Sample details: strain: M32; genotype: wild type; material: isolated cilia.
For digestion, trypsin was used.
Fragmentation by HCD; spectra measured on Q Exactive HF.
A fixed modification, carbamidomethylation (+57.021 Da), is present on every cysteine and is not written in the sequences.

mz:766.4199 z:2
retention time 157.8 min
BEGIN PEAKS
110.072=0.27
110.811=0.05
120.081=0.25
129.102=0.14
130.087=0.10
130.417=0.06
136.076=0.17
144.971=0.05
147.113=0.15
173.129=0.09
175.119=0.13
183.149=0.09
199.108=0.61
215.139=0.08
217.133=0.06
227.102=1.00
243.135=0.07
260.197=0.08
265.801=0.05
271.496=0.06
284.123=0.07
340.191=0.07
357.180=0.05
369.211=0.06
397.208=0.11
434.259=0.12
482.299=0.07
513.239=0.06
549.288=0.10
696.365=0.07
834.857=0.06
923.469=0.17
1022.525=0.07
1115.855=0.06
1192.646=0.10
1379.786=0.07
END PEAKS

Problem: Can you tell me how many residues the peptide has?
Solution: It contains 15 residues.

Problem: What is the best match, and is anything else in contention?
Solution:
1) PEIGLVSSSLDSSIK (confidence 0.99)

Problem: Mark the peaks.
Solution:
147.113,y1
260.197,y2
434.259,y4
549.288,y5
923.469,y9
1192.646,y12
227.102,b2
340.191,b3
397.208,b4
129.102,y1-H2O
130.087,y1-NH3
199.108,a2
369.211,a4
215.139,internal EI-CO
243.135,internal EI

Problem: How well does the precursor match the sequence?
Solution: Referenced to the computed m/z of 766.4143, the error is +7.3 ppm.